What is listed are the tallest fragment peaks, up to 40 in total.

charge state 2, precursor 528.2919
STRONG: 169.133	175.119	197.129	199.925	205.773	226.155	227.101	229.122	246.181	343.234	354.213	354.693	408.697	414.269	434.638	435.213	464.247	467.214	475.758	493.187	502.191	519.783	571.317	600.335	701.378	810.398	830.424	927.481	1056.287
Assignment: KPETPQEVK
Confidence in the match: almost certain
Modified residues: none
Matched intensity: 31%
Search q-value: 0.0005
Protein match: Glutamate--tRNA ligase (gltX, O67271)
Location: 407-415
Observed mass: 1054.569 Da
Order taken from the database: P5-E7, V8-K9
Assigned peaks: 226.155 b2, 246.181 y2, 464.247 y8^2, 600.335 y5, 701.378 y6, 810.398 b7, 830.424 y7, 927.481 y8

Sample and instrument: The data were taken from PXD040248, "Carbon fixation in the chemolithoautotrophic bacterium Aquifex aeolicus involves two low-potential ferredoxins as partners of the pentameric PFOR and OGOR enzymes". This sample is of Aquifex aeolicus origin. The sample: strain: VF5; material: cells; medium: SME mineral medium with H2/CO2 and thiosulfate; time: late exponential phase; extract: soluble fraction. Protein cleavage by trypsin. MS/MS on Q Exactive, fragmentation by HCD.